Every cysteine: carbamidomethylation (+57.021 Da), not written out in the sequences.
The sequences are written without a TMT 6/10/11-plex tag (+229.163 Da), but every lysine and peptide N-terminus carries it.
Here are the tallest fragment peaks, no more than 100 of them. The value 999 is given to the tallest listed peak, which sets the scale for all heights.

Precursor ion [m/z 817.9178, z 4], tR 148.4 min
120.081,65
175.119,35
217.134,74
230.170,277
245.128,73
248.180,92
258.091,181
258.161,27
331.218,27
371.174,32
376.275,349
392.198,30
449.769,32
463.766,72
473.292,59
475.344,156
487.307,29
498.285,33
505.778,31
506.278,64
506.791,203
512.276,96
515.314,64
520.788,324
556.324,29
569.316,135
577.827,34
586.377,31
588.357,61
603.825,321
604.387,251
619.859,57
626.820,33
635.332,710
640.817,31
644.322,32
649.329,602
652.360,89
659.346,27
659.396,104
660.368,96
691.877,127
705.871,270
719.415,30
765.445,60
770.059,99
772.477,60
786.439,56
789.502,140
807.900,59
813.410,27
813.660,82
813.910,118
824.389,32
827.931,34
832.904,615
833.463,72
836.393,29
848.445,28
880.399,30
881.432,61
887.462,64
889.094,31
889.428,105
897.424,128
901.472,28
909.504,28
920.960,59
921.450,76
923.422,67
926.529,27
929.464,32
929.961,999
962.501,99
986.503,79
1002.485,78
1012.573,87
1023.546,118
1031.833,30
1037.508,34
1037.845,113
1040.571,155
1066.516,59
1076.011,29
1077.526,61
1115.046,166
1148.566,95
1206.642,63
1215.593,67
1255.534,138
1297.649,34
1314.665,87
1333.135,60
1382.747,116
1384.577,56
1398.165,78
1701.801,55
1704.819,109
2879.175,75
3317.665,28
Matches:
* ERPGLGSNPCIPFFYRADENDEVK	high
PTMs: only the fixed ones; Monoisotopic mass: 3267.6388 Da; Mass error: +1.0 ppm; Explained intensity: 57%; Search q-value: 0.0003
Peak labels: 929.961 = y13++; 649.329 = b10++; 376.275 = y1; 520.788 = b8++; 230.170 = whole tag; 705.871 = b11++; 604.387 = y3; 258.091 = internal-PC; 1115.046 = y16++; 475.344 = y2; 1040.571 = b8; 569.316 = b9++; 813.910 = p-NH3++++ isotope; 1023.546 = b8-NH3; 962.501 = y6; 512.276 = b8-NH3++; 1148.566 = y8; 652.360 = b4-NH3; 1012.573 = a8; 813.660 = p-NH3++++; 986.503 = y14++; 921.450 = y13-NH3++; 217.134 = internal-PF-CO; 245.128 = internal-PF; 463.766 = b7++; 833.463 = y5; 1215.593 = y18++; 120.081 = immonium F; 515.314 = b2; 1077.526 = y7; 881.432 = y12++; 765.445 = b5-NH3; 1333.135 = b21++; 807.900 = y11++; 1066.516 = y15++; 920.960 = y13-H2O++; 1297.649 = b10; 827.931 = b13++; 498.285 = b2-NH3; 371.174 = internal-PCI; 644.322 = y9-NH3++; 889.094 = b21+++; 640.817 = b10-NH3++; 586.377 = y3-H2O; 719.415 = y4; 392.198 = internal-PFF; 901.472 = b14++; 909.504 = b7-NH3; 258.161 = b2++; 331.218 = a1; 926.529 = b7; 813.410 = p-H2O++++

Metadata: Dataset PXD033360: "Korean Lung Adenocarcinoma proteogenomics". Taxon: Homo sapiens. The sample: material: lung tissue; clinical group: never-smoker lung adenocarcinoma without EGFR or ALK alteration; extract: tryptic peptides, high-pH reversed-phase fraction, global proteome; fraction: 15. Digestion was done with trypsin. Acquisition: HCD on Q Exactive.